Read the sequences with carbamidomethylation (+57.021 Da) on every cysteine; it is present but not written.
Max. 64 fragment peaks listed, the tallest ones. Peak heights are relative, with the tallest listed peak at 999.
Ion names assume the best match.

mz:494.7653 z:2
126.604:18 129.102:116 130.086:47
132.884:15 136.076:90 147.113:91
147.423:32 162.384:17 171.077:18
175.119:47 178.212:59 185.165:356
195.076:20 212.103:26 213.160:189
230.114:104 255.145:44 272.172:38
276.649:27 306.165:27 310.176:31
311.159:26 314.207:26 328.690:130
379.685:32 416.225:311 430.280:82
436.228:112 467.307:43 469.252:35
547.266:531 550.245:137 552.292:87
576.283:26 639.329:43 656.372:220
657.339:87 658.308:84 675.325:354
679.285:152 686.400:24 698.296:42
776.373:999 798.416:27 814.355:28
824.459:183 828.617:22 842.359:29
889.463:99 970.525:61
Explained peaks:
175.119,y1
185.165,a2
212.103,internal-TQ-H2O
213.160,b2
230.114,internal-TQ
255.145,y2-NH3
272.172,y2
314.207,b3
379.685,y7-H2O++
416.225,y4
436.228,y8-H2O++
547.266,y5
675.325,y6
776.373,y7
889.463,y8
Candidate: VLTQMGSPR
Certainty: 0.99
Molecular formula: C41H73N13O13S | Calculated monoisotopic mass: 987.5172 Da | Mass error: -1.1 ppm | Explained intensity: 60% | Cleavages seen: 7 of 8 | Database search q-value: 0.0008 | Order not shown by the fragments: G6-S7

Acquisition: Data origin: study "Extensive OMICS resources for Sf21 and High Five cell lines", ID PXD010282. The study's record names Spodoptera frugiperda and Trichoplusia ni. Experimental condition: strain: High Five; material: cells; extract: tryptic peptides, high pH reversed-phase prefractionated; method: MaxQuant Andromeda peak list, HCD FTMS. Enzyme used for proteolysis: trypsin. Fragment peaks have been charge-reduced to 1+ wherever their charge could be determined.